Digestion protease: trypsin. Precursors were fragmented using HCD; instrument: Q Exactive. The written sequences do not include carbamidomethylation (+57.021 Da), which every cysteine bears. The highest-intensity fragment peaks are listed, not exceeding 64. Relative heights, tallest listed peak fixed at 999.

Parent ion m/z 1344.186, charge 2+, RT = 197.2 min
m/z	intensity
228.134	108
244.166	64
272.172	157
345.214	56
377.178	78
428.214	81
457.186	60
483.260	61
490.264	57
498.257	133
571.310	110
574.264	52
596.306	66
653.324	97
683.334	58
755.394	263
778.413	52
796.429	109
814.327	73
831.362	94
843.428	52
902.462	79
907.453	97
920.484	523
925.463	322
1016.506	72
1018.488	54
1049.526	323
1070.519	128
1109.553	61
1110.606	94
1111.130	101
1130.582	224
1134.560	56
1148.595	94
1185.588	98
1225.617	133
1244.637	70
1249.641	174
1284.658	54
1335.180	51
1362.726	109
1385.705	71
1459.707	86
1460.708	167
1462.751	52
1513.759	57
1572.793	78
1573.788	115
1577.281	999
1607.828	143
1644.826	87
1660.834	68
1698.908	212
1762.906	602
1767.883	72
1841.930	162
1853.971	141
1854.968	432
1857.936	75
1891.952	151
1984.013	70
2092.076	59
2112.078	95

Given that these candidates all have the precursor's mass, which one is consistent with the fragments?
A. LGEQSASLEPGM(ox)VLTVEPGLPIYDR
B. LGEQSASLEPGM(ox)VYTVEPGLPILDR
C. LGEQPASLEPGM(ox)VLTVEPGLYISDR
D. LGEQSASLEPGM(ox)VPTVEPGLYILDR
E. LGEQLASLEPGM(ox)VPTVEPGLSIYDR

The answer is C. Totals of matched b and y ions: 2 for A, 2 for B, 17 for C, 2 for D and 8 for E.

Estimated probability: 0.99
Annotation:
- y3+, 377.18
- b4+, 428.21
- y4+, 490.26
- int. PASLE, 498.26
- b6+, 596.31
- y5+, 653.32
- b7+, 683.33
- b8-H2O+, 778.41
- b9-H2O+, 907.45
- y8+, 920.48
- b9+, 925.46
- y9+, 1049.53
- y21++, 1130.58
- y10+, 1148.60
- y11+, 1249.64
- parent-H2O++, 1335.18
- y12+, 1362.73
- y16-CH4SO+, 1698.91
- y16+, 1762.91
- b17+, 1767.88
- y17+, 1891.95
- y19+, 2092.08